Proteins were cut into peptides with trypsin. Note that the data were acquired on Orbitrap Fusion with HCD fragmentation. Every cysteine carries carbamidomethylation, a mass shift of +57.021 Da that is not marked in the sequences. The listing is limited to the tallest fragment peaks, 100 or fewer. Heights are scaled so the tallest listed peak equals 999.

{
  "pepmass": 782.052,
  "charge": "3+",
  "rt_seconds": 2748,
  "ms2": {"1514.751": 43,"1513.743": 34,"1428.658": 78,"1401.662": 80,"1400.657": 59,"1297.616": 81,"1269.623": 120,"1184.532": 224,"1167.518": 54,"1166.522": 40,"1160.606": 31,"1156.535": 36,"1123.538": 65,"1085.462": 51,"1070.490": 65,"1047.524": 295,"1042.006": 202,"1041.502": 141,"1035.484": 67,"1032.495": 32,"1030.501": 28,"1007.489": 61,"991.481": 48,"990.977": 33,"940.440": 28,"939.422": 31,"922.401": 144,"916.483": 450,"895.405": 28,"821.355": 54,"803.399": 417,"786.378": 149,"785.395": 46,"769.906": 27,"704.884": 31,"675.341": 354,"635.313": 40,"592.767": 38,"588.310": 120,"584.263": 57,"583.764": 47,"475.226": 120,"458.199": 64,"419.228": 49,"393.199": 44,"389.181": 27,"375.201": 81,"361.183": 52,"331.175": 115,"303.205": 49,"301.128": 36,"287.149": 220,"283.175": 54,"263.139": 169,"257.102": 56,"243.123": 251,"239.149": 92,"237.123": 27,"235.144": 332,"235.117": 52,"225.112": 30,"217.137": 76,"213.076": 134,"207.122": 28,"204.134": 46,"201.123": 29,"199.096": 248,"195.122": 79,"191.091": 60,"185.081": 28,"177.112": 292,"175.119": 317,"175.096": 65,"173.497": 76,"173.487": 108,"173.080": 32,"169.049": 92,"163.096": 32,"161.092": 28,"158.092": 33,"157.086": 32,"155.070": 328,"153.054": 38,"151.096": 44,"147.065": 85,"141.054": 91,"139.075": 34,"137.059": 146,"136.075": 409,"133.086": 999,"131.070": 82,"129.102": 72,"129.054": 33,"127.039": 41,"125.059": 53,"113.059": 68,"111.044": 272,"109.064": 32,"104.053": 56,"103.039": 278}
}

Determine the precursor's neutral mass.
The expression (m/z − 1.00728) × 3 evaluates to 2343.134 Da.

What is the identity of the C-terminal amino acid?
Arginine (R)

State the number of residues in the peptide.
The peptide has 20 residues.

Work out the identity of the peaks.
104.053 immonium M; 136.075 immonium Y; 158.092 y1-NH3; 175.119 y1; 201.123 int. SL; 235.144 a2; 263.139 b2; 361.183 y3; 393.199 y7-H2O^2; 458.199 y4-NH3; 475.226 y4; 583.764 b10-H2O^2; 584.263 b10-H2O^2+i; 588.310 y5; 592.767 b10^2; 675.341 y6; 785.395 y7-H2O; 786.378 y7-NH3; 803.399 y7; 916.483 y8; 939.422 b8-NH3; 990.977 y17^2; 991.481 y17^2+i; 1030.501 y9-NH3; 1032.495 y18-H2O^2; 1041.502 y18^2; 1042.006 y18^2+i; 1047.524 y9; 1070.490 b9; 1156.535 a10; 1160.606 y10; 1166.522 b10-H2O; 1167.518 b10-H2O+i; 1184.532 b10; 1269.623 a11; 1297.616 b11; 1400.657 a12; 1401.662 a12+i; 1428.658 b12

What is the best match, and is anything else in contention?
VYTTYRDGNNLMIQSLNADR
Match probability: 0.99

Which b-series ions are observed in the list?
b2, b9, b10, b11 and b12.

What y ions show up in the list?
y1, y3, y4, y5, y6, y7, y8, y9, y10, y17 and y18.